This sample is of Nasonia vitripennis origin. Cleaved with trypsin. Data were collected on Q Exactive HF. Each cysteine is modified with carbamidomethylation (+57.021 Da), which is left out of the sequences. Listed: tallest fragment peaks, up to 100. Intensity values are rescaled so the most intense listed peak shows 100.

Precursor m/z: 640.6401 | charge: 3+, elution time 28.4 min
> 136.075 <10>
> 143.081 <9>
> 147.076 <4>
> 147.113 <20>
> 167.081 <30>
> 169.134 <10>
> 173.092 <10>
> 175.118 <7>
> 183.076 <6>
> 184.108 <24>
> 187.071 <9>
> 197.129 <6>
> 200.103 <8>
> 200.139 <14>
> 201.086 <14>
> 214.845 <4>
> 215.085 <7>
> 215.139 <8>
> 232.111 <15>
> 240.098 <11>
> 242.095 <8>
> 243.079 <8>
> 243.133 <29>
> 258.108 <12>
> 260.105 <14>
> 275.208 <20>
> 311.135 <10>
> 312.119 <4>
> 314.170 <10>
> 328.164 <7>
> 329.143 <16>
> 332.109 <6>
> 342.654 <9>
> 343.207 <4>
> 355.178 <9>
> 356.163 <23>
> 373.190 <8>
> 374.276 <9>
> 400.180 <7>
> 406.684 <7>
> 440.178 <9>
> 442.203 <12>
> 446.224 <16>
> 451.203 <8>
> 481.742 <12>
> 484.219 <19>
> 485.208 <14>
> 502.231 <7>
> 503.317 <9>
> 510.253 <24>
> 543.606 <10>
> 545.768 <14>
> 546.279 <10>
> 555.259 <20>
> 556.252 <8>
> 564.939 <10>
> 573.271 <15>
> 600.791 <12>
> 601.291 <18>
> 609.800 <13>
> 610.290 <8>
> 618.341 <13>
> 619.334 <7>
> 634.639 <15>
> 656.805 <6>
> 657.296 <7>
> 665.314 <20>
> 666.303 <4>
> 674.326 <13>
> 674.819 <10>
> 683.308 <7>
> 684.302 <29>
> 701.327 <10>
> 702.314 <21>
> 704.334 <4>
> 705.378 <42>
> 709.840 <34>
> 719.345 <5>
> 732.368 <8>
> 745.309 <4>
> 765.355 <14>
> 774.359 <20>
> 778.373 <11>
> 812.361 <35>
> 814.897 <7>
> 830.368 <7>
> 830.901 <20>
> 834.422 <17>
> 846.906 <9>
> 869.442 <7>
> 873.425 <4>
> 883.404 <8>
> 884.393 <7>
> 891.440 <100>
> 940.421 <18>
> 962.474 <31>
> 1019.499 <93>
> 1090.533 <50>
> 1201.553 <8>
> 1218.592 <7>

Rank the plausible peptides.
1. QMLEAEQAGAGESDEVKK: 0.99

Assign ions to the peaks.
147.11 y1, 173.09 int EA-CO, 183.08 int EA-H2O, 187.07 int GE, 200.10 int QA, 201.09 int EA, 215.14 int LE-CO, 232.11 a2, 240.10 int EQ-H2O, 242.10 b2-H2O, 243.08 b2-NH3, 243.13 int LE, 258.11 int EQ, 260.11 b2, 275.21 y2, 311.14 int AEQ-H2O, 314.17 int LEA, 329.14 int AEQ, 332.11 int ESD, 355.18 b3-H2O, 356.16 b3-NH3, 373.19 b3, 374.28 y3, 400.18 int AEQA, 446.22 y8 2+, 481.74 y9 2+, 484.22 b4-H2O, 485.21 b4-NH3, 502.23 b4, 503.32 y4, 510.25 y10 2+, 545.77 y11 2+, 555.26 b5-H2O, 573.27 b5, 600.79 y12-H2O 2+, 601.29 y12-NH3 2+, 609.80 y12 2+, 618.34 y5, 634.64 precursor-H2O 3+, 665.31 y13-H2O 2+, 674.33 y13 2+, 684.30 b6-H2O, 701.33 y14-NH3 2+, 702.31 b6, 705.38 y6, 709.84 y14 2+, 765.36 y15-H2O 2+, 774.36 y15 2+, 812.36 b7-H2O, 830.37 b7, 830.90 y16 2+, 834.42 y7, 873.43 y8-H2O, 883.40 b8-H2O, 891.44 y8, 940.42 b9-H2O, 962.47 y9, 1019.50 y10, 1090.53 y11, 1201.55 y12-NH3, 1218.59 y12

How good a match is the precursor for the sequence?
Referenced to the computed m/z of 640.6387, the error is +2.2 ppm.

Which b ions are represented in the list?
b2, b3, b4, b5, b6 and b7.